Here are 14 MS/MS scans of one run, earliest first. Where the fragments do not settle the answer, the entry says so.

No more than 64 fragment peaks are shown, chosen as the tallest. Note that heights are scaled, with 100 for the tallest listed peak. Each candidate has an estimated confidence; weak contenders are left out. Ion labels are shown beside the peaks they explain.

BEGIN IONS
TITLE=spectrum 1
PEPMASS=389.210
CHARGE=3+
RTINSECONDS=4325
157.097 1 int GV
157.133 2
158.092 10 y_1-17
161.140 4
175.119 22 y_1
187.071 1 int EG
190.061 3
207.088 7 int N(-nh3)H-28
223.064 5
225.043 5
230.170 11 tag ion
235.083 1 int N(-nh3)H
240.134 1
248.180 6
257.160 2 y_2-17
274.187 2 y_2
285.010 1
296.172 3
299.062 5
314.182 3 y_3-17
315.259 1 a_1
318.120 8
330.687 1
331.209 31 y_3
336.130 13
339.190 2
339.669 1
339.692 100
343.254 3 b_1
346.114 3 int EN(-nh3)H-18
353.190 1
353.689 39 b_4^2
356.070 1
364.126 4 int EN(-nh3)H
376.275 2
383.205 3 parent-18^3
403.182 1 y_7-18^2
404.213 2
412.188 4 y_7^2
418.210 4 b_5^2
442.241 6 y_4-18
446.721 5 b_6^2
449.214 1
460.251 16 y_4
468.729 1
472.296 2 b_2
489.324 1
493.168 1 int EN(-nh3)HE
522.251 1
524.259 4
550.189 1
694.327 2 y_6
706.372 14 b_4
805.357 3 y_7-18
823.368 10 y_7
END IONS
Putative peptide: (tmt)-IEN(-nh3)HEGVR (confidence 75%); else something else (confidence 25%)

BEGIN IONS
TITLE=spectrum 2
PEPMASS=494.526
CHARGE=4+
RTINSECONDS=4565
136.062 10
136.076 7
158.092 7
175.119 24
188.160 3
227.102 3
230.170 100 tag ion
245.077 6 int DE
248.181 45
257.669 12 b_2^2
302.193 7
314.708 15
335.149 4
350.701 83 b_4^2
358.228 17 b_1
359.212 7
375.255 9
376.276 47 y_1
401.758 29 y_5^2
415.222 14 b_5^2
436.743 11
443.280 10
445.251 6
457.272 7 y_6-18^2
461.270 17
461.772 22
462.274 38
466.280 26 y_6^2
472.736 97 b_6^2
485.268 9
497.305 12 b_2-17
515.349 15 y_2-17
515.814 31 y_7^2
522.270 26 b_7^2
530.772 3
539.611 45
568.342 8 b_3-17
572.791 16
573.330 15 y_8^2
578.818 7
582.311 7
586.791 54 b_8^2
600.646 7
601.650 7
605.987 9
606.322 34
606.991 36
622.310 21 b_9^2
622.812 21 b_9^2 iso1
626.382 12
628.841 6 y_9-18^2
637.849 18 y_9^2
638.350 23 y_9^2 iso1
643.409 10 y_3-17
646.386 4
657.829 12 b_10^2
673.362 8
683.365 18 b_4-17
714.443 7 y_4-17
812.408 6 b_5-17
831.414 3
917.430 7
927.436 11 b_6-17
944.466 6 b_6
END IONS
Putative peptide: (tmt)-QRADEDVEAAQRK(tmt) at M+1 (confidence 99%)

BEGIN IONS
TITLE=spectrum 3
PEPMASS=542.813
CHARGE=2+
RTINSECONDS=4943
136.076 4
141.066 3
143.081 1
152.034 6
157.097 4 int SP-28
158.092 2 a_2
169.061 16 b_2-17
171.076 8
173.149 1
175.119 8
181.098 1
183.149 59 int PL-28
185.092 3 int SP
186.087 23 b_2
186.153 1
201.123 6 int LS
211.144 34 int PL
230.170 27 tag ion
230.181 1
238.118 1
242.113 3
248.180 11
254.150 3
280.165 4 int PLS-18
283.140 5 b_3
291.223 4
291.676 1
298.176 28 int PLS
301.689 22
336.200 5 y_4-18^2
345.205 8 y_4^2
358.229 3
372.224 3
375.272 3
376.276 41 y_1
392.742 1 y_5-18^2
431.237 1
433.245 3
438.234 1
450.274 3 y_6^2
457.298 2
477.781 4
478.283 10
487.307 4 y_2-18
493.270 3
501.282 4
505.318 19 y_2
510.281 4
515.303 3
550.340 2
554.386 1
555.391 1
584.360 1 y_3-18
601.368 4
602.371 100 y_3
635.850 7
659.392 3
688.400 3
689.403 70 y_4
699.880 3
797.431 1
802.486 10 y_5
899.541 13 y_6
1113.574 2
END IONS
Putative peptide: GQPLSPEK(tmt) (confidence 99%)

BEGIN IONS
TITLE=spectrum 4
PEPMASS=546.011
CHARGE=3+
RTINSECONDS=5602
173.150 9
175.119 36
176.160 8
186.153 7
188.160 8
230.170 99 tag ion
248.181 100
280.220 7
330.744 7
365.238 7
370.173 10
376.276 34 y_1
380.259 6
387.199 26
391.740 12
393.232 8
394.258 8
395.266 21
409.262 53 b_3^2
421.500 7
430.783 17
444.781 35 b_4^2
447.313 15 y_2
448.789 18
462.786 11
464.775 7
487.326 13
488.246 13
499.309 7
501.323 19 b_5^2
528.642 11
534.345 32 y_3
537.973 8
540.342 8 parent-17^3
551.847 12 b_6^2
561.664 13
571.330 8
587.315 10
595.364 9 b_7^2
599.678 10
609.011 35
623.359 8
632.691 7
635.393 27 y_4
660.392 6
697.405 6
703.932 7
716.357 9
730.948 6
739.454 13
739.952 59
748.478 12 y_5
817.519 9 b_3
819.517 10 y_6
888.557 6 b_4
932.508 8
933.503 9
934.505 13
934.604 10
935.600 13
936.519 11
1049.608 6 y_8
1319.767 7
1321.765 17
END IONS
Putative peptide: (tmt)-K(tmt)TEALTSAK(tmt) (confidence 99%)

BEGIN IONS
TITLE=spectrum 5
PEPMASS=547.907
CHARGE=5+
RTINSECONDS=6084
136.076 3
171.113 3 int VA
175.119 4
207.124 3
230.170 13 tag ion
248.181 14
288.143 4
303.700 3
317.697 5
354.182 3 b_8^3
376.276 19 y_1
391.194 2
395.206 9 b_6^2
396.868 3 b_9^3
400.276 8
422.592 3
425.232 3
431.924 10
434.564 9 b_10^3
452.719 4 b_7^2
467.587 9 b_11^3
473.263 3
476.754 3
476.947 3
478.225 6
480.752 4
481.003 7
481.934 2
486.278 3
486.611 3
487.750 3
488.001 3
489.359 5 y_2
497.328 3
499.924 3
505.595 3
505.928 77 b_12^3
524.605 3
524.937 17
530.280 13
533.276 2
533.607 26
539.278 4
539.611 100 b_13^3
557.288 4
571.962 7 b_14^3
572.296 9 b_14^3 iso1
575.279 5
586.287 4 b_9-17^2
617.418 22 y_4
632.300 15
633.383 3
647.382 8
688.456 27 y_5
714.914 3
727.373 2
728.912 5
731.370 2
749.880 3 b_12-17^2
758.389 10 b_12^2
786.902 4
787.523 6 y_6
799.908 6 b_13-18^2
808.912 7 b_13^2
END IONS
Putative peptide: (tmt)-RGGSSDDRQIVDTPPHVAAGLK(tmt) at M+1 (confidence 99%)

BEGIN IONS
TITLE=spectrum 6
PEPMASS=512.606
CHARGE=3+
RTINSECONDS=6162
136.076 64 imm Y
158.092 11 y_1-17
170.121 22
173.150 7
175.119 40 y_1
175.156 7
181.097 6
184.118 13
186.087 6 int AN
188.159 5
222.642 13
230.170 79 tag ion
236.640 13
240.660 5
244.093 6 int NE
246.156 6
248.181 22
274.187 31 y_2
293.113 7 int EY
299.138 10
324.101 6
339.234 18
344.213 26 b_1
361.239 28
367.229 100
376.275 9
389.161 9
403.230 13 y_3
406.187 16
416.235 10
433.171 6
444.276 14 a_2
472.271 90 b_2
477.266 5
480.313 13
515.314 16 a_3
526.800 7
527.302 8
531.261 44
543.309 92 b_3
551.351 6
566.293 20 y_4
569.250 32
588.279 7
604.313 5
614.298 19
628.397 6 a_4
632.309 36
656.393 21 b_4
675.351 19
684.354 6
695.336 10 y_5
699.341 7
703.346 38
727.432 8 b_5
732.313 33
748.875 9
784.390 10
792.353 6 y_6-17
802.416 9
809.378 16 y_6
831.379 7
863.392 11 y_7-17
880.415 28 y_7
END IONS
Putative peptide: (tmt)-NQAIANEYEVR (confidence 99%)

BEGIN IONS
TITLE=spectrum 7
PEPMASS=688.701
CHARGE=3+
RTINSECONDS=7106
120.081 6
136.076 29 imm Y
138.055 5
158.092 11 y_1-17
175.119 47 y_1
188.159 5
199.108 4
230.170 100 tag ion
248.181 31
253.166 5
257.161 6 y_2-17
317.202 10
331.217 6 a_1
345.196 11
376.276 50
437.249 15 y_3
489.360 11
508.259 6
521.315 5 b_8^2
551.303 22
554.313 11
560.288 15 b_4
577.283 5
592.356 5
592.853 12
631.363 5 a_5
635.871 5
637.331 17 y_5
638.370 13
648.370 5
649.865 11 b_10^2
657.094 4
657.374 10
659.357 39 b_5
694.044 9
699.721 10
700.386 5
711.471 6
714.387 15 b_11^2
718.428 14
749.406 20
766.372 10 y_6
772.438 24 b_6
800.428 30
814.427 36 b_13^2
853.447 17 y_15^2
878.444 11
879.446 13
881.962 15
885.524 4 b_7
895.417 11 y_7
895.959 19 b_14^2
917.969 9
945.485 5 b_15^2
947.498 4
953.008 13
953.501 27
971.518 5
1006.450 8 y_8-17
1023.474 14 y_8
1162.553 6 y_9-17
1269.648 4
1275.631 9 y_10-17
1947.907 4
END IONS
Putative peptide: (tmt)-Q(deam)GSGVILRQEEAEYVR (confidence 98%)

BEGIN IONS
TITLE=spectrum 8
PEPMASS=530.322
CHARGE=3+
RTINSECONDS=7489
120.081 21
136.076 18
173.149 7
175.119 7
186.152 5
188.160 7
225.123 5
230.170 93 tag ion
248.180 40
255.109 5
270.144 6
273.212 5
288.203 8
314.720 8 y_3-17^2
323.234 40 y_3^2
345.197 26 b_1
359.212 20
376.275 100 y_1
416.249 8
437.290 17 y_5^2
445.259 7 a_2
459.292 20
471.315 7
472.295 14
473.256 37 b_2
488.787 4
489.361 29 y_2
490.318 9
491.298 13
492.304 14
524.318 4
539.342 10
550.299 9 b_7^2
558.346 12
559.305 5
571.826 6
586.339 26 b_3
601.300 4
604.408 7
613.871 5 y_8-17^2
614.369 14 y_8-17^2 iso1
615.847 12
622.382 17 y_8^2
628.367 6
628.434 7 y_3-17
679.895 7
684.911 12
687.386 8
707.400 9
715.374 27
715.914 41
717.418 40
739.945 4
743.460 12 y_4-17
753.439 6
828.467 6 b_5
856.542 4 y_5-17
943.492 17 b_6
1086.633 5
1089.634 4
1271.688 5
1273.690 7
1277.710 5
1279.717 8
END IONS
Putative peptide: (tmt)-DQLELDRLK(tmt) at M+1 (confidence 99%)

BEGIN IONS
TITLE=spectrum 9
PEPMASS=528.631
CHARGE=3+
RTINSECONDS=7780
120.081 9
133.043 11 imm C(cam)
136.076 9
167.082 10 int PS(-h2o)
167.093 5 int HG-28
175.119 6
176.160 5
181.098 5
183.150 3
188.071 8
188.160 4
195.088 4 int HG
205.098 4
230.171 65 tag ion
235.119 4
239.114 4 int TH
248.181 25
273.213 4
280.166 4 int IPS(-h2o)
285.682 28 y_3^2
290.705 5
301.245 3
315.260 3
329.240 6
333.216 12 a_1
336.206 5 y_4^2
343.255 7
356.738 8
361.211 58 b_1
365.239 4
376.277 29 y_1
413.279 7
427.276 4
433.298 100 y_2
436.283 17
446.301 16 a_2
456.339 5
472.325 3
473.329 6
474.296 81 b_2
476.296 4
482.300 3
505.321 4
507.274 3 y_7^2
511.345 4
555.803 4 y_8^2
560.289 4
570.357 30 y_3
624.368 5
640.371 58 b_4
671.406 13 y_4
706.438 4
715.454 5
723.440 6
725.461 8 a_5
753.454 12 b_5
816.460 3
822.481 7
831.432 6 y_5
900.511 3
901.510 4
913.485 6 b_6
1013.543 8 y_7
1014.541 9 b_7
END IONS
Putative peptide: (tmt)-MIPS(-h2o)LC(cam)THGK(tmt) (confidence 90%)

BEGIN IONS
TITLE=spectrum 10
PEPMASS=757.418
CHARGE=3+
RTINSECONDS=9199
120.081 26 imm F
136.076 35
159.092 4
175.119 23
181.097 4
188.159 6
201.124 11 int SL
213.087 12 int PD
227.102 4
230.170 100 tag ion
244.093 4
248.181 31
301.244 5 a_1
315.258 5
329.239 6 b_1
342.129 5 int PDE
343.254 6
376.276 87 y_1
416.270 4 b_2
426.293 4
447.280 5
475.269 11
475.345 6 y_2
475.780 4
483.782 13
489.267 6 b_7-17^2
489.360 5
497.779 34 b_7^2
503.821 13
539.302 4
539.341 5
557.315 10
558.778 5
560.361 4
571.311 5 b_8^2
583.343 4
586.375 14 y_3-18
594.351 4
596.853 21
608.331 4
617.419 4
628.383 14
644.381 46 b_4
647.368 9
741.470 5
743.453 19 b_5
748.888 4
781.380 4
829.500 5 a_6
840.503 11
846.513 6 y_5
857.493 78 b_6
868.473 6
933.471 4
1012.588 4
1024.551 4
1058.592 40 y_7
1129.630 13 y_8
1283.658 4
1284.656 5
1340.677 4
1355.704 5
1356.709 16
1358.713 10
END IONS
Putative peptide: (tmt)-VSLDVNHFAPDELT(fo)VK(tmt) (confidence 90%)

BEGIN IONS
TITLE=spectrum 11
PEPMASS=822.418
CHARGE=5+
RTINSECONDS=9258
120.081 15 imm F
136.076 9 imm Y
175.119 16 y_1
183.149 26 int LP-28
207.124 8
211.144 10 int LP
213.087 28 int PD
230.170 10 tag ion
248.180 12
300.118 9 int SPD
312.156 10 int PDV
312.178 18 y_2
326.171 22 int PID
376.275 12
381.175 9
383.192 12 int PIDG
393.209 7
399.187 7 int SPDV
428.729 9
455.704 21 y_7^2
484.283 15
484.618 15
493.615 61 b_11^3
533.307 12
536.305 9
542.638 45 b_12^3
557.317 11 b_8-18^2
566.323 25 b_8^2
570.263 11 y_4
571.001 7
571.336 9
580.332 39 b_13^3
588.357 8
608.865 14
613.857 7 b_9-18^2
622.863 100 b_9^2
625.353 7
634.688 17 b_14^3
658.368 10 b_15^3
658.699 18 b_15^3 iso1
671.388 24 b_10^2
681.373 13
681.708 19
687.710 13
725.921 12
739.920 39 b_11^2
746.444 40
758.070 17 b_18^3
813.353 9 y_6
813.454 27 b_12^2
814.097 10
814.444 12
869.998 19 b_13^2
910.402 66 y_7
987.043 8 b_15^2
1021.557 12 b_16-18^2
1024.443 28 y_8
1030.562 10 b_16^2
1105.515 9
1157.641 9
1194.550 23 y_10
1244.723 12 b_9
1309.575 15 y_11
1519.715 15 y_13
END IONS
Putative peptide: (tmt)-EGRPVYISLPHFLYASPDVSEPIDGLNPNEEEHR at M+2 (confidence 99%)

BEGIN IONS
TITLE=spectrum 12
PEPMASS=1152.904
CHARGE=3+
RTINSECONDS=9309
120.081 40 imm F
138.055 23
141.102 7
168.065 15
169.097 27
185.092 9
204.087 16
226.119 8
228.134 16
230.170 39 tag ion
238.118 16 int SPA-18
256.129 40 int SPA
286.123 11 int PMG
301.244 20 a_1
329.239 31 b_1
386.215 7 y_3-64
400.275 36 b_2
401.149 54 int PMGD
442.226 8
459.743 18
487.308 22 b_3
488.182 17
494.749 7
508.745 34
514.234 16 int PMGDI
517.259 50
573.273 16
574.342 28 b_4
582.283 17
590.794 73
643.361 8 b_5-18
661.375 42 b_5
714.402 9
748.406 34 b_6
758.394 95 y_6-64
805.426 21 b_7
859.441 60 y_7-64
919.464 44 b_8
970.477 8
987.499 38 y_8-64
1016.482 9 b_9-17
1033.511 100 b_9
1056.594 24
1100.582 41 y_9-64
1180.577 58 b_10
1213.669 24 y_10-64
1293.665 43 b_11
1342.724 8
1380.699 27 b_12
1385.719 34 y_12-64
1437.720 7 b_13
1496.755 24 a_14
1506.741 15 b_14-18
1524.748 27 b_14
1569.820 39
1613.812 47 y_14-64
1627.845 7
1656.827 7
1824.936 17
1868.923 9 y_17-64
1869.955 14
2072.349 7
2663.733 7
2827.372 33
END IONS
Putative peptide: (tmt)-VASSSSGNNFLSGSPASPMGDILQTPQFQM(ox)R (confidence 45%); else (tmt)-VASSSSGNNFLSGSPASPM(ox)GDILQTPQFQMR (confidence 30%); else (tmt)-VASSSSGNNFLSGSPASPMGDILQTP(ox)QFQMR (confidence 5%); else (tmt)-VASSSSGNNFLSGSPASP(ox)MGDILQTPQFQMR (confidence 5%); else something else (confidence 15%)

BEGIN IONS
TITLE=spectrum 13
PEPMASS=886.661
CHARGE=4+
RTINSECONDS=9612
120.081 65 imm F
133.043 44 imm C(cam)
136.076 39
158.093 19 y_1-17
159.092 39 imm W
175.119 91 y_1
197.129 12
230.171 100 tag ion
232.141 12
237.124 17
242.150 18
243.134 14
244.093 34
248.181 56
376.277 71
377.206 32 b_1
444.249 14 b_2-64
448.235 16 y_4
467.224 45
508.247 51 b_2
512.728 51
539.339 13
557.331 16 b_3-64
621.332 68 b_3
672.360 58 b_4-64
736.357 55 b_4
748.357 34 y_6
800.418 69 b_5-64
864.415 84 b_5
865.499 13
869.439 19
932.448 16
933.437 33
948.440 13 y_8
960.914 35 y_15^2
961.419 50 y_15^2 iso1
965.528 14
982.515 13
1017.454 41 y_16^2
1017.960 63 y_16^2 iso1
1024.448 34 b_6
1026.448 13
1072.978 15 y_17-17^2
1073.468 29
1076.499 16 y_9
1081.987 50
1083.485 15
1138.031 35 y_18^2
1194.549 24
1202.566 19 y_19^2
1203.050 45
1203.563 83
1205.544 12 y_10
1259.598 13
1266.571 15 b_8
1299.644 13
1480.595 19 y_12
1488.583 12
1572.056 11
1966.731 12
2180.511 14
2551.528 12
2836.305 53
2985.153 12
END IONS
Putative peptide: (tmt)-M(ox)MLDQC(cam)LELQLFHRDC(cam)EQAENWMAAR at M+3 (confidence 90%); else (tmt)-MM(ox)LDQC(cam)LELQLFHRDC(cam)EQAENWMAAR at M+3 (confidence 5%)

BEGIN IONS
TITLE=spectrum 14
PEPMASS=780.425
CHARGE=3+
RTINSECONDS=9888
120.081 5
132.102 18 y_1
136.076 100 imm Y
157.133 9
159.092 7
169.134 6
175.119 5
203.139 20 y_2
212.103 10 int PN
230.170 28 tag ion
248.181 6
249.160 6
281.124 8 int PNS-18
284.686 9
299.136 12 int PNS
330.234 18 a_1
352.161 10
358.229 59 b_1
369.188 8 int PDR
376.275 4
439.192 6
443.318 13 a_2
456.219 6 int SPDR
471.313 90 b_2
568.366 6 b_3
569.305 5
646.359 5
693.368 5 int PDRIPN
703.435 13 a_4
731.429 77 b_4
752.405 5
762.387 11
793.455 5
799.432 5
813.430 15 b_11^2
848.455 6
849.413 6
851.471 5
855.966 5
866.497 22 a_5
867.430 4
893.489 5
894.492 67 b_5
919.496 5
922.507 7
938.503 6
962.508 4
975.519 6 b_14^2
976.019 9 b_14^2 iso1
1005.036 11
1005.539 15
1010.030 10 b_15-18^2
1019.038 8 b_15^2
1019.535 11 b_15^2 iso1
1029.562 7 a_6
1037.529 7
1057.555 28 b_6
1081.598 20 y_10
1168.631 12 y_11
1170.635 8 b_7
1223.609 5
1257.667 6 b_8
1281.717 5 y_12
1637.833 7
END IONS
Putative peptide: (tmt)-QLPYYYLSPDRIPNSVAI at M+1 (confidence 99%)

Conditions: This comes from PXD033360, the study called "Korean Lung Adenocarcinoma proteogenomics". The sample was sourced from Homo sapiens. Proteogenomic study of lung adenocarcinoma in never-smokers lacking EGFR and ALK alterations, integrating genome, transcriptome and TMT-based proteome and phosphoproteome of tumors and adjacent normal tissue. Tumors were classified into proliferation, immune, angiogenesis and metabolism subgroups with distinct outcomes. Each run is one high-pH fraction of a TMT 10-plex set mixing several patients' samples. Recorded for this sample: material: lung tissue; clinical group: never-smoker lung adenocarcinoma without EGFR or ALK alteration; extract: tryptic peptides, high-pH reversed-phase fraction, global proteome; fraction: 10. The digestion used trypsin. Acquisition: HCD on Q Exactive.